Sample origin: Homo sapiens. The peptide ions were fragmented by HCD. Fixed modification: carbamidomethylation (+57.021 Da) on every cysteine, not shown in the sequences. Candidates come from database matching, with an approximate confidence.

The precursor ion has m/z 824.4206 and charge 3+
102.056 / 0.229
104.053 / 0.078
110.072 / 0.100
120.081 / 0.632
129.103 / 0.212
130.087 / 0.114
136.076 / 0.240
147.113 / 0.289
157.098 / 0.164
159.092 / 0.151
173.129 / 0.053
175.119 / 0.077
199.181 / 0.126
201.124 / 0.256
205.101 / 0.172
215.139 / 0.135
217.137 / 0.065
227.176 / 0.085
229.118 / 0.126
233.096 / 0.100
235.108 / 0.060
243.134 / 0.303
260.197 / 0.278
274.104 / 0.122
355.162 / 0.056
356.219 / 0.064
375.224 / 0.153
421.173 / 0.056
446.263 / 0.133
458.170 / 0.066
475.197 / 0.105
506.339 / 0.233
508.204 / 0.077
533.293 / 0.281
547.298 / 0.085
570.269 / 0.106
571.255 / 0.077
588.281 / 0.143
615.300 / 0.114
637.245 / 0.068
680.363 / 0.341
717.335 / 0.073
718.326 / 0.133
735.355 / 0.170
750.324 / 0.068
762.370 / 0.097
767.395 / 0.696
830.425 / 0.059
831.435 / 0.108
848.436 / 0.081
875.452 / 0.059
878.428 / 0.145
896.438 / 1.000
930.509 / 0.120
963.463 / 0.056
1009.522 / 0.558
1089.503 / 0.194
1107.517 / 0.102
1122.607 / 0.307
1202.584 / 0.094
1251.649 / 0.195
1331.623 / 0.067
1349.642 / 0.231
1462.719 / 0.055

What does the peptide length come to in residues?
Number of residues: 23.

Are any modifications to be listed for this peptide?
Nope.

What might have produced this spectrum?
TMGNALFLDGSLELLESFSADIK, high

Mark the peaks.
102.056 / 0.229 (immonium E)
104.053 / 0.078 (immonium M)
110.072 / 0.100 (unknown)
120.081 / 0.632 (immonium F)
129.103 / 0.212 (y1-18)
130.087 / 0.114 (y1-17)
136.076 / 0.240 (unknown)
147.113 / 0.289 (y1)
157.098 / 0.164 (unknown)
159.092 / 0.151 (unknown)
173.129 / 0.053 (SL-28 internal)
175.119 / 0.077 (unknown)
199.181 / 0.126 (LL-28 internal)
201.124 / 0.256 (SL internal)
205.101 / 0.172 (a2)
215.139 / 0.135 (LE-28 internal)
217.137 / 0.065 (unknown)
227.176 / 0.085 (LL internal)
229.118 / 0.126 (LD internal)
233.096 / 0.100 (b2)
235.108 / 0.060 (SF internal)
243.134 / 0.303 (LE internal)
260.197 / 0.278 (y2)
274.104 / 0.122 (SAD internal)
355.162 / 0.056 (unknown)
356.219 / 0.064 (LEL internal)
375.224 / 0.153 (y3)
421.173 / 0.056 (FSAD internal)
446.263 / 0.133 (y4)
458.170 / 0.066 (b5-17)
475.197 / 0.105 (b5)
506.339 / 0.233 (unknown)
508.204 / 0.077 (unknown)
533.293 / 0.281 (y5)
547.298 / 0.085 (unknown)
570.269 / 0.106 (b6-18)
571.255 / 0.077 (b6-17)
588.281 / 0.143 (b6)
615.300 / 0.114 (unknown)
637.245 / 0.068 (unknown)
680.363 / 0.341 (y6)
717.335 / 0.073 (b7-18)
718.326 / 0.133 (b7-17)
735.355 / 0.170 (b7)
750.324 / 0.068 (unknown)
762.370 / 0.097 (unknown)
767.395 / 0.696 (y7)
830.425 / 0.059 (b8-18)
831.435 / 0.108 (unknown)
848.436 / 0.081 (b8)
875.452 / 0.059 (unknown)
878.428 / 0.145 (y8-18)
896.438 / 1.000 (y8)
930.509 / 0.120 (unknown)
963.463 / 0.056 (b9)
1009.522 / 0.558 (y9)
1089.503 / 0.194 (b11-18)
1107.517 / 0.102 (b11)
1122.607 / 0.307 (y10)
1202.584 / 0.094 (b12-18)
1251.649 / 0.195 (y11)
1331.623 / 0.067 (b13-18)
1349.642 / 0.231 (b13)
1462.719 / 0.055 (b14)